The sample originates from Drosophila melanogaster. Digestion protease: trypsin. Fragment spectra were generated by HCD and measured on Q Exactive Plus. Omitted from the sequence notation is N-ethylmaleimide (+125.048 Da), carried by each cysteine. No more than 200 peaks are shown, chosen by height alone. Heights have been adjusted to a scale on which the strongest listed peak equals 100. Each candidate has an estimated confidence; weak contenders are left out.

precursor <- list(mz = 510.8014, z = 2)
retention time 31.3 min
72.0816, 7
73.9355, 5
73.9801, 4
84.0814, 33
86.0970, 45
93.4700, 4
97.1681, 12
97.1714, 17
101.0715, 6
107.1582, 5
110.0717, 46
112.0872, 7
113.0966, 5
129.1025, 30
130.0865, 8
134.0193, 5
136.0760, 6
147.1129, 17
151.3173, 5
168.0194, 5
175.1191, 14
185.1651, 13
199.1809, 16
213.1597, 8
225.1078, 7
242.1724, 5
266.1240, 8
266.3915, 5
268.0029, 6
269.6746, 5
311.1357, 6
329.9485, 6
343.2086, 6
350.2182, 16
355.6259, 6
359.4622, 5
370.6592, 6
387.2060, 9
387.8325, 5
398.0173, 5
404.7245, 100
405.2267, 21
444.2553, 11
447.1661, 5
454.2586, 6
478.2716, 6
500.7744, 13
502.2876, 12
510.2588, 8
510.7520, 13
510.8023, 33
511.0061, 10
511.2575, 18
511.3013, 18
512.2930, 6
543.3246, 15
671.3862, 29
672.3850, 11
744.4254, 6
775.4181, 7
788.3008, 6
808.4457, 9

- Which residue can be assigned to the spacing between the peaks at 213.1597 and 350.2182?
  The match is histidine (H): gap 137.0585, residue mass 137.0589.

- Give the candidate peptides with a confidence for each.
  LVHQVTPAR
Match probability: 0.99

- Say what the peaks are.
  y1 = 175.1191 | y3 = 343.2086 | y4 = 444.2553 | y5 = 543.3246 | y6 = 671.3862 | y7 = 808.4457 | y7^2+ = 404.7245 | y8^2+ = 454.2586 | b2 = 213.1597 | b3 = 350.2182 | b4 = 478.2716 | a2 = 185.1651 | parent-NH3^2+ = 502.2876 | parent^2+ = 510.8023 | int. HQ = 266.1240 | immonium V = 72.0816 | immonium L/I = 86.0970 | immonium Q = 101.0715 | immonium H = 110.0717 | immonium R-NH3 = 112.0872 | y7^2+ M+1 = 405.2267 | parent^2+ M+1 = 511.3013 | y6 M+1 = 672.3850

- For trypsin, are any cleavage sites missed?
  The peptide contains none.